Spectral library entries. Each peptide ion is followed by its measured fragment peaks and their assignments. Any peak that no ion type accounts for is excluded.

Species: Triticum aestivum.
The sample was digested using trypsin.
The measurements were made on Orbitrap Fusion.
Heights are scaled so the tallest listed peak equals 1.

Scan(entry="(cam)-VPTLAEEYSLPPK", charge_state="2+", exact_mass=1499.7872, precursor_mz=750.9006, peaks=[(129.102, 1.000, "a1"), (130.086, 0.083, "y1-NH3"), (136.075, 0.123, "imm(Y)"), (147.112, 0.127, "y1"), (171.112, 0.098, "int. PT-CO"), (181.097, 0.108, "int. PT-H2O"), (199.107, 0.116, "int. PT"), (201.123, 0.065, "int. SL"), (226.155, 0.139, "a2"), (244.165, 0.448, "y2"), (254.149, 0.082, "b2"), (294.180, 0.109, "int. PTL-H2O"), (312.191, 0.069, "int. PTL"), (323.207, 0.065, "y3-H2O"), (341.217, 0.866, "y3"), (454.304, 0.038, "y4"), (672.854, 0.056, "y12 2+"), (797.405, 0.063, "b7"), (962.477, 0.077, "y8"), (963.481, 0.090, "y8 isotope"), (1033.517, 0.135, "y9"), (1034.521, 0.170, "y9 isotope"), (1247.657, 0.052, "y11"), (1344.704, 0.080, "y12")])
Confidence: 90%

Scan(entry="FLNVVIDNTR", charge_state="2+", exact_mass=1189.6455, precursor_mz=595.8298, peaks=[(120.080, 1.000, "imm(F)"), (175.119, 0.300, "y1"), (233.164, 0.587, "a2"), (261.158, 0.356, "b2"), (375.202, 0.252, "b3"), (390.207, 0.251, "y3"), (505.237, 0.170, "y4"), (618.319, 0.382, "y5"), (717.388, 0.638, "y6"), (816.460, 0.231, "y7"), (930.507, 0.274, "y8")])
Confidence: 99%

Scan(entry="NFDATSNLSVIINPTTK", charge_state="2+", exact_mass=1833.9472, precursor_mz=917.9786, peaks=[(120.080, 0.669, "imm(F)"), (129.102, 0.705, "y1-H2O"), (130.086, 0.106, "y1-NH3"), (147.112, 0.340, "y1"), (234.123, 0.570, "a2"), (248.160, 0.093, "y2"), (262.118, 0.562, "b2"), (377.145, 0.426, "b3"), (446.260, 1.000, "y4"), (448.184, 0.101, "b4"), (543.276, 0.113, "y5-NH3"), (560.304, 0.565, "y5"), (673.389, 0.299, "y6"), (786.473, 0.457, "y7"), (885.543, 0.210, "y8"), (909.456, 0.116, "p-NH3 2+"), (972.569, 0.537, "y9"), (1085.659, 0.132, "y10"), (1286.723, 0.117, "y12")])
Confidence: 99%